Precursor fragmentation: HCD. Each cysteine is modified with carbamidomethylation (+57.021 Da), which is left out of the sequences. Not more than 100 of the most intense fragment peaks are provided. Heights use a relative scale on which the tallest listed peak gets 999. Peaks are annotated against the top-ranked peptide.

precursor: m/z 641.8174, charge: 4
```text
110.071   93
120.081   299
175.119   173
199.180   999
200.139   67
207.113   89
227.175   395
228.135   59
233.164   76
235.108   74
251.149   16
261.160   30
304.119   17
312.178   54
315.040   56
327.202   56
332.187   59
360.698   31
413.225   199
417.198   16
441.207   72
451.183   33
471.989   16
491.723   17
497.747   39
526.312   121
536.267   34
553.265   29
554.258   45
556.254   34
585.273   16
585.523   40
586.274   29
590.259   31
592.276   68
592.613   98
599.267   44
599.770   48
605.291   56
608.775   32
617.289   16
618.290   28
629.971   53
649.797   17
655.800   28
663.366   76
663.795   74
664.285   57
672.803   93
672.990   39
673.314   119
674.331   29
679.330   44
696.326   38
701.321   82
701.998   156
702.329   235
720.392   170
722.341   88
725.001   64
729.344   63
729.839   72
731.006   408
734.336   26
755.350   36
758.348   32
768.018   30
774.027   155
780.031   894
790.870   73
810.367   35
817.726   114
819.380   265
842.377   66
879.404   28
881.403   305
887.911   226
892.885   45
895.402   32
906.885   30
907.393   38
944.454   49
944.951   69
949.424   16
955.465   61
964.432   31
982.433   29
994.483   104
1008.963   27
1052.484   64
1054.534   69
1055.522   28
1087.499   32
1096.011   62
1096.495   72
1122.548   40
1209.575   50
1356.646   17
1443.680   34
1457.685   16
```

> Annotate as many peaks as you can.
H immonium at 110.071; F immonium at 120.081; y1 at 175.119; a2 at 199.180; y3(2+) at 207.113; b2 at 227.175; LF-CO internal at 233.164; FS internal at 235.108; LH internal at 251.149; LF internal at 261.160; y2 at 312.178; y5(2+) at 332.187; y6(2+) at 360.698; y3 at 413.225; SSEL internal at 417.198; FSSE internal at 451.183; y4 at 526.312; y9-NH3(2+) at 553.265; y20(4+) at 585.273; y20(4+)+i at 585.523; y15(3+) at 592.276; y15(3+)+i at 592.613; y10(2+) at 605.291; y16(3+) at 629.971; y5 at 663.366; y17(3+) at 672.990; y18(3+) at 701.998; y18(3+)+i at 702.329; y6 at 720.392; y12(2+) at 722.341; y19(3+) at 731.006; y20(3+) at 780.031; y13(2+) at 790.870; y14-H2O(2+) at 810.367; y21(3+) at 817.726; y14(2+) at 819.380; y15-NH3(2+) at 879.404; y15(2+) at 887.911; y16(2+) at 944.454; y16(2+)+i at 944.951; y17(2+) at 1008.963; y18(2+) at 1052.484; y19-NH3(2+) at 1087.499; y19(2+) at 1096.011; y9 at 1122.548; y10 at 1209.575; y11 at 1356.646; y12 at 1443.680

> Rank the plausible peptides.
LLFSSELHGHSFSQ[Deamidated]LCGHITHR, confident